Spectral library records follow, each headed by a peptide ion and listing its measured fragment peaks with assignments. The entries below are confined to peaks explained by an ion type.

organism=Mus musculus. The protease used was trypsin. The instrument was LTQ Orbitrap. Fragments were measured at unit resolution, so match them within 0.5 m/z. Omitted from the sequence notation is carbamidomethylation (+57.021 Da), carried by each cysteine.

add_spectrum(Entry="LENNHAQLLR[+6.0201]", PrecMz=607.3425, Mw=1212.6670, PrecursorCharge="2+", mz_array=[243.26, 294.31, 407.31, 486.27, 535.37, 536.54, 598.61, 662.28, 679.12, 743.29, 789.29, 790.27, 857.42, 920.35, 971.46, 1016.43, 1033.63], intensity_array=[33, 66, 123, 444, 281, 31, 999, 31, 94, 196, 25, 29, 101, 88, 153, 45, 148], assignment=["b2", "y2", "y3", "y8 2+", "y4", "y4 isotope", "precursor-H2O 2+", "b6-NH3", "b6", "y6", "b7-H2O", "b7-NH3", "y7", "b8", "y8", "b9-NH3", "b9"])
Chance of being right: 0.99